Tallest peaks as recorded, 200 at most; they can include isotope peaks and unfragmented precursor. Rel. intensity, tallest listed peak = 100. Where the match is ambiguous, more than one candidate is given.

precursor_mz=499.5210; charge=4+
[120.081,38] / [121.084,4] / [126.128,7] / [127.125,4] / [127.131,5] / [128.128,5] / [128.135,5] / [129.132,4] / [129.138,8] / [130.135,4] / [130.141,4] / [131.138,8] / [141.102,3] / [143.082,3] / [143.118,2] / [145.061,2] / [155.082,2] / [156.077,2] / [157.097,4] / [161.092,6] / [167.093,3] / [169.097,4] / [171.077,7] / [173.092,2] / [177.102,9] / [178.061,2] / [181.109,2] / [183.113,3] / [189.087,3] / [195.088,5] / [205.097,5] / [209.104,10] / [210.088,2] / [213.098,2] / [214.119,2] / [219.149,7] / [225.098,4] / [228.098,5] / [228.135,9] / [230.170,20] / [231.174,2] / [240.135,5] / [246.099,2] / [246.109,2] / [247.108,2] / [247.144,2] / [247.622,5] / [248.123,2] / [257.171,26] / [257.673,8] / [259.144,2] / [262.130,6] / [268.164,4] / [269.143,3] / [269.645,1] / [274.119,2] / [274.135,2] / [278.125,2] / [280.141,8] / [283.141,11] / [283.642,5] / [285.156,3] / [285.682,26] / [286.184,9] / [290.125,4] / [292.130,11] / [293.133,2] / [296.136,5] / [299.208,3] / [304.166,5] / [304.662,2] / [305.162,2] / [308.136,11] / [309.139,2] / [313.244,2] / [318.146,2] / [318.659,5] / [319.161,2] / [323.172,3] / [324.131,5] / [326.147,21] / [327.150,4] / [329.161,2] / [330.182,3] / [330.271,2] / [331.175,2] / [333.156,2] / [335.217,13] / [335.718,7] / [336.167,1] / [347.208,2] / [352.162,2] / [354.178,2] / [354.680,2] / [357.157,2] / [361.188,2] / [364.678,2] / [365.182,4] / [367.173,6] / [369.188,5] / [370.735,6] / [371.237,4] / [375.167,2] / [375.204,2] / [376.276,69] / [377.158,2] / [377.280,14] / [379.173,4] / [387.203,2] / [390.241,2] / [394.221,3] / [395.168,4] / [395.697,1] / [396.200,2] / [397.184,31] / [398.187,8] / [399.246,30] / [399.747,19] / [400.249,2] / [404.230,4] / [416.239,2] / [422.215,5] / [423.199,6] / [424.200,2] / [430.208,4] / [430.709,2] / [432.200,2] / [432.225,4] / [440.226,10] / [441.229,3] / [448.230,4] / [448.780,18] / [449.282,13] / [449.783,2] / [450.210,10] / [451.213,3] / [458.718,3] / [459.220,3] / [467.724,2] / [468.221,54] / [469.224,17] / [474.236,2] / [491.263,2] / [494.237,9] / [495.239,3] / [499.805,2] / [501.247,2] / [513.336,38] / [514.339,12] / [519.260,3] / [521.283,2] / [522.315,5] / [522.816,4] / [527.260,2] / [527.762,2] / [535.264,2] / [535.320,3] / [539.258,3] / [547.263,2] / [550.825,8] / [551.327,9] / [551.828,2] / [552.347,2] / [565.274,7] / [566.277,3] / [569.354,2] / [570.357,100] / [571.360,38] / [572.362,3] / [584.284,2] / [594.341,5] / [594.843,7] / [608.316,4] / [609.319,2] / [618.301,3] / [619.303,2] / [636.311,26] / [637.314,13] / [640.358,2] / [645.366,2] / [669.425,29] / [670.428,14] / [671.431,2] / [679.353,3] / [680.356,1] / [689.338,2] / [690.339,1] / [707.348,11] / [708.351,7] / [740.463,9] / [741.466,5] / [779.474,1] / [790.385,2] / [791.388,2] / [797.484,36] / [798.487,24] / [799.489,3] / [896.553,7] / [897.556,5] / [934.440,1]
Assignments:
- 376.276: y1
- 513.336: y2
- 257.171: y2++
- 570.357: y3
- 285.682: y3++
- 669.425: y4
- 335.217: y4++
- 740.463: y5
- 370.735: y5++
- 797.484: y6
- 399.246: y6++
- 896.553: y7
- 448.780: y7++
- 522.315: y8++
- 550.825: y9++
- 594.341: y10++
- 189.087: b2
- 326.147: b3
- 397.184: b4
- 468.221: b5
- 565.274: b6
- 283.141: b6++
- 636.311: b7
- 318.659: b7++
- 707.348: b8
- 354.178: b8++
- 552.347: y3-H2O
- 171.077: b2-H2O
- 308.136: b3-H2O
- 379.173: b4-H2O
- 450.210: b5-H2O
- 547.263: b6-H2O
- 274.135: b6-H2O++
- 618.301: b7-H2O
- 689.338: b8-H2O
- 790.385: b9-H2O
- 395.697: b9-H2O++
- 934.440: b11-H2O
- 467.724: b11-H2O++
- 161.092: a2
- 369.188: a4
- 440.226: a5
- 608.316: a7
- 679.353: a8
- 141.102: int. AP-CO
- 143.082: int. AA
- 145.061: int. SG
- 155.082: int. AT-H2O
- 157.097: int. VG
- 167.093: int. GH-CO
- 169.097: int. AP
- 173.092: int. AT
- 177.102: int. GF-CO
- 181.109: int. HA-CO
- 195.088: int. GH
- 205.097: int. GF
- 209.104: int. HA
- 219.149: int. FV-CO
- 225.098: int. SH
- 228.098: int. TSG-H2O
- 228.135: int. VGA
- 240.135: int. AAP
- 246.109: int. TSG
- 247.144: int. FV
- 274.119: int. SGF-H2O
- 278.125: int. SHA-H2O
- 280.141: int. HAA
- 285.156: int. GAVG
- 292.130: int. SGF
- 296.136: int. SHA
- 304.166: int. GFV
- 361.188: int. GFVG
- 367.173: int. SHAA
- 375.204: int. FVGA
- 120.081: imm F
- 230.170: cleaved tag
- 126.128: tag reporter
- 127.125: tag reporter
- 127.131: tag reporter
- 128.128: tag reporter
- 128.135: tag reporter
- 129.132: tag reporter
- 129.138: tag reporter
- 130.135: tag reporter
- 130.141: tag reporter
- 131.138: tag reporter
- 121.084: imm F iso1
- 231.174: cleaved tag iso1
- 257.673: y2++ iso1
- 283.642: b6++ iso1
- 286.184: y3++ iso1
- 293.133: int. SGF iso1
- 309.139: b3-H2O iso1
- 319.161: b7++ iso1
- 327.150: b3 iso1
- 335.718: y4++ iso1
- 354.680: b8++ iso1
- 371.237: y5++ iso1
- 377.280: y1 iso1
- 396.200: b9-H2O++ iso1
- 398.187: b4 iso1
- 399.747: y6++ iso1
- 400.249: y6++ iso2
- 441.229: a5 iso1
- 449.282: y7++ iso1
- 449.783: y7++ iso2
- 451.213: b5-H2O iso1
- 469.224: b5 iso1
- 514.339: y2 iso1
- 522.816: y8++ iso1
- 551.327: y9++ iso1
- 551.828: y9++ iso2
- 566.277: b6 iso1
- 571.360: y3 iso1
- 572.362: y3 iso2
- 594.843: y10++ iso1
- 609.319: a7 iso1
- 619.303: b7-H2O iso1
- 637.314: b7 iso1
- 670.428: y4 iso1
- 671.431: y4 iso2
- 680.356: a8 iso1
- 690.339: b8-H2O iso1
- 708.351: b8 iso1
- 741.466: y5 iso1
- 791.388: b9-H2O iso1
- 798.487: y6 iso1
- 799.489: y6 iso2
- 897.556: y7 iso1
Proposed peptides:
* TSHAAPAATSGFVGAVGHK[TMT6plex]	0.99
Modifications: a TMT 6/10/11-plex tag on K19
Elemental formula: C85[13C]4H140N25[15N]O26
Mass error: +0.6 ppm
Share of listed intensity explained: 87%
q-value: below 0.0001
Protein's organism: Mus musculus

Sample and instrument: The sample comes from Mus musculus. Sample details: run type: fraction series; material: liver; genotype: Hlcs floxed; time: 24 h fasted; tmt mix: eGFP-injected control and iCre-injected Hlcs liver knockout; fraction: 14. The digestion used trypsin. Spectra were acquired by HCD fragmentation; the instrument was Orbitrap Fusion Lumos.